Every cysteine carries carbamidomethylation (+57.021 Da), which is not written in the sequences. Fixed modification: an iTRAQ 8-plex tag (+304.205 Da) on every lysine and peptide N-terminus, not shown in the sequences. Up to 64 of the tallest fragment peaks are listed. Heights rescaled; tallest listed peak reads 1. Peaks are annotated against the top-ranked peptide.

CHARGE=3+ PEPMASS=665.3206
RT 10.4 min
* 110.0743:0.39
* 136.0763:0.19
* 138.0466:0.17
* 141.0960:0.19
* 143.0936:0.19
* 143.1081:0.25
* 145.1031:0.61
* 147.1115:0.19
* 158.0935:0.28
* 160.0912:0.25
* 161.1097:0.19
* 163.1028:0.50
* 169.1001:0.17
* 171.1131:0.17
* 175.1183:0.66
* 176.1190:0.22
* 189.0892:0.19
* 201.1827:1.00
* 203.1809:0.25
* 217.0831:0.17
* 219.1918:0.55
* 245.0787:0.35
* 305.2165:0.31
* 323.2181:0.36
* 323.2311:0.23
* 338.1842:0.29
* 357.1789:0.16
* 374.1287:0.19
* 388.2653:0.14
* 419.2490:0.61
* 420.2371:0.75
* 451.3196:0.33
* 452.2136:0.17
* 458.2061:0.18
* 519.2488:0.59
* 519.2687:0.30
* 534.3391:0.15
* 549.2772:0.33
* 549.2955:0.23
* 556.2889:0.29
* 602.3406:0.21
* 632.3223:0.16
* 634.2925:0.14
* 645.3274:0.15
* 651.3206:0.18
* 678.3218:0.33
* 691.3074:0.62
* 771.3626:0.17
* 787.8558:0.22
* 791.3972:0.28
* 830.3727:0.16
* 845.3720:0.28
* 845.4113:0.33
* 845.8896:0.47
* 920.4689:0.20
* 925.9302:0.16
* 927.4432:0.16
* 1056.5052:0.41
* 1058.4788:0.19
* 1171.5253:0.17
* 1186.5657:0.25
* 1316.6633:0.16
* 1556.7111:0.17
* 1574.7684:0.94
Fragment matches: 175.1183 [y_1] | 519.2488 [y_5] | 691.3074 [y_7] | 1316.6633 [y_12] | 1574.7684 [y_14] | 420.2371 [b_1] | 549.2772 [b_2] | 678.3218 [b_3] | 791.3972 [b_4] | 920.4689 [b_5] | 158.0935 [y_1-NH3] | 830.3727 [y_8-NH3] | 1056.5052 [y_10-H2O] | 1186.5657 [y_11-NH3] | 1556.7111 [y_14-H2O]
Proposed sequence: N(+0.98)EELENLRGDGTGER 98%
Formula: C73[13C]7H132N25[15N]O33
Calculated monoisotopic mass: 1992.9655 Da
Error: -12.8 ppm
Intensity explained: 32%
Backbone bonds with an ion: 8 of 14
Neutral mass: 1992.940 Da
Order not shown by the fragments: N6-R8, G9-D10, G11-E14

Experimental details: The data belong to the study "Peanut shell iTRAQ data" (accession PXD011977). Taxonomy: Arachis hypogaea. Sample conditions: run type: fraction series; material: shell; extract: high-pH reversed-phase peptide fraction; itraq channels: mixed treatment conditions. Protease: trypsin. Instrument of acquisition: TripleTOF 5600.